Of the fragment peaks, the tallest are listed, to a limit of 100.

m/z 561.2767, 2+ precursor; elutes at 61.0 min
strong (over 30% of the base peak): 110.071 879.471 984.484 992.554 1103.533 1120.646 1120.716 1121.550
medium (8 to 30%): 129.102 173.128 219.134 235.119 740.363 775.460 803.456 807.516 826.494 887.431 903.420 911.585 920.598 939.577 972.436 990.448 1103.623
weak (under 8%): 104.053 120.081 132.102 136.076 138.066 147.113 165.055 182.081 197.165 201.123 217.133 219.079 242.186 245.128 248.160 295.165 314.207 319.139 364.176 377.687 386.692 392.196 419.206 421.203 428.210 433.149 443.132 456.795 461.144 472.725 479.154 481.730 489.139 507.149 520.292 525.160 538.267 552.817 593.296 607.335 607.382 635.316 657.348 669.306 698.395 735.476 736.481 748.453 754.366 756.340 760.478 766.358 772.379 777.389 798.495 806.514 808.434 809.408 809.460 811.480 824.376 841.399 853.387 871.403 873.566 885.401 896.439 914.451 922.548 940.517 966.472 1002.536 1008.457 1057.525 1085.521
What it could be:
1) HPFFKDMSL - 0.99
Modified residues: none | Calculated monoisotopic mass: 1120.5376 Da | Error: +1.2 ppm | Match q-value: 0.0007 | Protein's organism: Homo sapiens | Precursor neutral mass: 1120.539 Da | Order taken from the database: none
Fragment annotation: 104.053 -> imm M | 110.071 -> imm H | 120.081 -> imm F | 132.102 -> y1 | 201.123 -> y2-H2O | 219.134 -> y2 | 235.119 -> b2 | 364.176 -> b3-H2O | 377.687 -> b6-H2O++ | 386.692 -> b6++ | 392.196 -> int PFF | 520.292 -> int PFFK | 538.267 -> int FFKD | 593.296 -> y5 | 635.316 -> int PFFKD | 657.348 -> b5 | 740.363 -> y6 | 754.366 -> b6-H2O | 766.358 -> int PFFKDM | 772.379 -> b6 | 885.401 -> b7-H2O | 887.431 -> y7 | 903.420 -> b7 | 966.472 -> y8-H2O | 972.436 -> b8-H2O | 984.484 -> y8 | 990.448 -> b8 | 1121.550 -> parent

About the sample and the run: Taxon: Homo sapiens. Conditions of this sample: strain: Jurkat; material: cells; health: T-cell acute lymphoblastic leukemia; treatment: lysis with sodium deoxycholate; dose: 0.25% (w/v); extract: HLA class I immunoprecipitation (W6/32); fraction: pooled odd fractions. The workflow contained no protease digestion step. The measurements were made on Orbitrap Fusion Lumos.